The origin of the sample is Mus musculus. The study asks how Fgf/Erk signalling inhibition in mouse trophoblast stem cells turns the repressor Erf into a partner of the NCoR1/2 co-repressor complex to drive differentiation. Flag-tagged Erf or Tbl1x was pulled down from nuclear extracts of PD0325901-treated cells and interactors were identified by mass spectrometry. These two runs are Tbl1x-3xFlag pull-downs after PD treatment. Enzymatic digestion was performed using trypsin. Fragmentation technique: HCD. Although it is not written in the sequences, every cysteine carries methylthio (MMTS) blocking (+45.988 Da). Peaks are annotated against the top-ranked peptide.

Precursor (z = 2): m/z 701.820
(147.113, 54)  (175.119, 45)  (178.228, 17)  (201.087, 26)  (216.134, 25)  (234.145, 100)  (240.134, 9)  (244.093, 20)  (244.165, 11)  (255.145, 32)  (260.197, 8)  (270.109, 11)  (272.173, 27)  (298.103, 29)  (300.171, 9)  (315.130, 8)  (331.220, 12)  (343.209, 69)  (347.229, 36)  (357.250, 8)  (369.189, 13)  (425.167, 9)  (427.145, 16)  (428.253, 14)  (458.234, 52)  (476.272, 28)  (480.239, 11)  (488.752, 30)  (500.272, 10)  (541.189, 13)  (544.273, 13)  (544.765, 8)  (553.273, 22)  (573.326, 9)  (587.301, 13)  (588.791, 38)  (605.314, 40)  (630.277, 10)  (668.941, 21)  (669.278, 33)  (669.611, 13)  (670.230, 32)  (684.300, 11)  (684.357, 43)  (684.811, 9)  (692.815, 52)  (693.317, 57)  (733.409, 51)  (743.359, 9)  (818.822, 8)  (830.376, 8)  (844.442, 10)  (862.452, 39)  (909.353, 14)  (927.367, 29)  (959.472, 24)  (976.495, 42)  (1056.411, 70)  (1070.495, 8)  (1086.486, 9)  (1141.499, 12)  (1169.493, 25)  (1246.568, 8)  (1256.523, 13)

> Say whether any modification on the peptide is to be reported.
Yes, cyclisation to pyroglutamate on the N-terminus.

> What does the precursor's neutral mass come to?
Result 1401.625 Da; calc: (m/z − 1.00728) × 2.

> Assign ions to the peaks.
- y1, 147.113
- y2, 234.145
- y3, 347.229
- y4, 476.272
- y5, 605.314
- y6, 733.409
- y7, 862.452
- y8, 976.495
- y8(2+), 488.752
- y9(2+), 553.273
- y10(2+), 588.791
- b3, 298.103
- b4, 427.145
- b5, 541.189
- b6, 670.230
- b8, 927.367
- b9, 1056.411
- b10, 1169.493
- b11, 1256.523
- y2-H2O, 216.134
- y5-H2O, 587.301
- y7-H2O, 844.442
- y8-NH3, 959.472
- y8-NH3(2+), 480.239
- b8-H2O, 909.353
- a3, 270.109
- a10, 1141.499
- precursor-H2O(2+), 692.815
- int AE, 201.087
- int EN, 244.093
- int AEN, 315.130
- int KEEL, 500.272
- precursor-H2O(2+) 13C, 693.317

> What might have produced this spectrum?
1) [-17.0265]-QDAENEKEELSK, 99%

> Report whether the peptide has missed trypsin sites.
1 missed, following K7.

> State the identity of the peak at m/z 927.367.
The peak at m/z 927.367 comes from b8, that is, the first 8 residues (QDAENEKE), charge 1+.